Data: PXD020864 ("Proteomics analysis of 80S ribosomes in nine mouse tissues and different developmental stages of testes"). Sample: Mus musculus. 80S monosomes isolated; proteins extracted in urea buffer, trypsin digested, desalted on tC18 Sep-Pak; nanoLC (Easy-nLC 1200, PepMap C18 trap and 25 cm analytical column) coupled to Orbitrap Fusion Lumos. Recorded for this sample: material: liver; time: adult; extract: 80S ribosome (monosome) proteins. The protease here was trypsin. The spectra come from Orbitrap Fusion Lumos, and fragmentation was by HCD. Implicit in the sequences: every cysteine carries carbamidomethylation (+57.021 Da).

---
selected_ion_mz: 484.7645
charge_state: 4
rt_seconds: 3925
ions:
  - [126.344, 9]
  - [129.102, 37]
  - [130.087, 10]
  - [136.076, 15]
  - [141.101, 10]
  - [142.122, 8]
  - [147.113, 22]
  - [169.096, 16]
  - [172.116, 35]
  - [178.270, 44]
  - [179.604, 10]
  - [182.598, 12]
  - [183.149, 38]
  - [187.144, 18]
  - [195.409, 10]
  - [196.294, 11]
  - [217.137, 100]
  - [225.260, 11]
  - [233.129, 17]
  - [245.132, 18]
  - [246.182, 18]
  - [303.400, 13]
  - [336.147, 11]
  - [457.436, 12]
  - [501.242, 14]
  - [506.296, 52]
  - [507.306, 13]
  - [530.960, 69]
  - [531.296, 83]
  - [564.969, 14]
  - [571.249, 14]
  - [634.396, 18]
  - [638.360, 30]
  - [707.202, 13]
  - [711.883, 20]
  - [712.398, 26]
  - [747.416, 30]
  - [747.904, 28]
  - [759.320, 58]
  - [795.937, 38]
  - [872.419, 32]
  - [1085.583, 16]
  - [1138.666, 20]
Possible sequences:
1. MLTPAFHYDILKPYVK (0.99)
PTMs: none | Molecular formula: C94H142N20O22S | Theoretical neutral mass: 1935.0328 Da | Error: -2.0 ppm | Cleavages seen: 10 of 15 | Neutral mass: 1935.029 Da | Order not fixed by the main ion series: M1-L2, Y8-L11, P13-Y14
Ions assigned:
mz,ion
129.102,y1-18
130.087,y1-17
136.076,imm(Y)
141.101,internal PA-28
147.113,y1
169.096,internal PA
217.137,a2
245.132,b2
246.182,y2
506.296,y4
530.960,y13^3
531.296,y13^3 iso1
634.396,y5
638.360,y10^2
711.883,y11^2
747.416,y12^2
795.937,y13^2
1138.666,y9